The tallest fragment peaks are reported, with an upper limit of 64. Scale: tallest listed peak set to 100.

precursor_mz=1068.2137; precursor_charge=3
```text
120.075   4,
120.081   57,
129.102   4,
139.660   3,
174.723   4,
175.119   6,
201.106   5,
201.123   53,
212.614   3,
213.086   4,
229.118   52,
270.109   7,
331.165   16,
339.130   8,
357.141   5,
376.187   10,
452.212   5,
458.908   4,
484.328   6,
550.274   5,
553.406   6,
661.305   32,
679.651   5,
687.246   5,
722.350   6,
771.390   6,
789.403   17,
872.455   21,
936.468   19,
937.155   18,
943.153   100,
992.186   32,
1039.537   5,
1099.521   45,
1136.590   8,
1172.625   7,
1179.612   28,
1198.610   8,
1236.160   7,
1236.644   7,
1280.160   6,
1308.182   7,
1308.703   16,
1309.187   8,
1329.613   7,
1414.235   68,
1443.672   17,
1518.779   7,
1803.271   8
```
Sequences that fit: {"DLFPDGSISSSTKLVLVNMVYFKGQWDR": 0.90}
Chemical formula: C146H224N36O43S
Theoretical neutral mass: 3201.6169 Da
Mass error: +0.7 ppm
Protein match: Serpin B13 (SERPINB13, Q9UIV8)
Location: 162-189
Species: Homo sapiens
Observed mass: 3201.619 Da
Assignments:
120.081,immonium F
175.119,y1
201.123,a2
213.086,internal PD
229.118,b2
270.109,internal PDG
357.141,internal PDGS
376.187,b3
550.274,y8 2+
661.305,y5
722.350,y11 2+
771.390,y6-H2O
789.403,y6
936.468,y7
943.153,y25 3+
1099.521,y8
1179.612,y20 2+
1198.610,y9
1236.160,y21 2+
1308.182,y23 2+
1414.235,y25 2+
1443.672,y11

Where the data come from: organism=Homo sapiens. The digest was prepared with trypsin. Method used for fragmentation: HCD.